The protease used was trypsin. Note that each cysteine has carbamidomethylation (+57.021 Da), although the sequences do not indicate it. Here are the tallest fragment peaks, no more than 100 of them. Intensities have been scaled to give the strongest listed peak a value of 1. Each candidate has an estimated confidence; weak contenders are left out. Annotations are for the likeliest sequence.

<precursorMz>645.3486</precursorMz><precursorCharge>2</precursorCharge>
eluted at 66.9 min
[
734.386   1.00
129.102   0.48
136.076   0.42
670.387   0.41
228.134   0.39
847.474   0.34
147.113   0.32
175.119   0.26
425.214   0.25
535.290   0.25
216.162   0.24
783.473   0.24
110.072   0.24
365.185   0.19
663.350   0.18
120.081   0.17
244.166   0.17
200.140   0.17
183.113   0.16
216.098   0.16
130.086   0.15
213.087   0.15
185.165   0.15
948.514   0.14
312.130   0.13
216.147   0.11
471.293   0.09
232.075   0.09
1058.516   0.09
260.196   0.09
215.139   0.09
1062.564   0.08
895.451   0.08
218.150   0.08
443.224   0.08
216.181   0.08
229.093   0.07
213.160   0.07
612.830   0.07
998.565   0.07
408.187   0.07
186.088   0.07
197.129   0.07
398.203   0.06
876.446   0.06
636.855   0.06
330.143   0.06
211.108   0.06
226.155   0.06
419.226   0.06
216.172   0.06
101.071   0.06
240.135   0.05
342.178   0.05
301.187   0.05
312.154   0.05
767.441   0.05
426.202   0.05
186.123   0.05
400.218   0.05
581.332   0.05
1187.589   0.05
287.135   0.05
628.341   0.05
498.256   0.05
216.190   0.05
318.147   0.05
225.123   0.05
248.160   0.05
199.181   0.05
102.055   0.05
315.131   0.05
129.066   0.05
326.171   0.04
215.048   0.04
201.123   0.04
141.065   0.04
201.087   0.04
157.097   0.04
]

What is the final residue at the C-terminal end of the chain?
K = lysine.

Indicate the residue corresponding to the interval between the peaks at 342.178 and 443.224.
The gap comes to 101.046. The residue that fits is threonine (T), residue mass 101.048.

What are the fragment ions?
- 147.113: y1
- 218.150: y2
- 365.185: y3
- 535.290: y5
- 663.350: y6
- 734.386: y7
- 847.474: y8
- 948.514: y9
- 1062.564: y10
- 228.134: b2
- 342.178: b3
- 443.224: b4
- 129.102: y1-H2O
- 130.086: y1-NH3
- 201.123: y2-NH3
- 301.187: y3-CH4SO
- 471.293: y5-CH4SO
- 670.387: y7-CH4SO
- 783.473: y8-CH4SO
- 998.565: y10-CH4SO
- 211.108: b2-NH3
- 425.214: b4-H2O
- 426.202: b4-NH3
- 200.140: a2
- 312.130: NNT-H2O internal
- 318.147: GIM[+15.9949] internal
- 330.143: NNT internal
- 400.218: NTIA internal
- 101.071: Imm-Q

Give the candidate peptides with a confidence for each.
INNTIAQGIM[+15.9949]AK
Chance of being right: 99%